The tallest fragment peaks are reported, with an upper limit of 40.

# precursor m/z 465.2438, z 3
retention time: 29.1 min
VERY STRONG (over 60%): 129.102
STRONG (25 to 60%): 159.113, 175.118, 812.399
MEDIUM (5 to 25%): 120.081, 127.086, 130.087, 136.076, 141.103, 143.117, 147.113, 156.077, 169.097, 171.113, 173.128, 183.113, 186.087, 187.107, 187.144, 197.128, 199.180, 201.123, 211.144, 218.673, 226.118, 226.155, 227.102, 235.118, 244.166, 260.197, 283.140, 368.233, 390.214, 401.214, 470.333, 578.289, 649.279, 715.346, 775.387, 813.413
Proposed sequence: SVPANLPHSTNTR
Match confidence: firm, 99%
Not ruled out: none
Monoisotopic mass: 1392.7110 Da
Matched intensity: 31%
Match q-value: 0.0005
Neutral mass: 1392.710 Da
Peptide ends: one end was not made by the enzyme
Order taken from the database: S1-V2, P3-L6, S9-T12
Peak assignments: 175.118: y1; 578.289: y5; 715.346: y6; 812.399: y7; 187.107: b2; 169.097: b2-H2O; 159.113: a2; 283.140: PAN internal

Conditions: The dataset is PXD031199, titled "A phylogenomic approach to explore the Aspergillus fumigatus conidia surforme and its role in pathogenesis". The sample: material: conidial surface peptides (trypsin shaving); medium: potato dextrose agar. Digest: trypsin. MS/MS acquired on Q Exactive HF.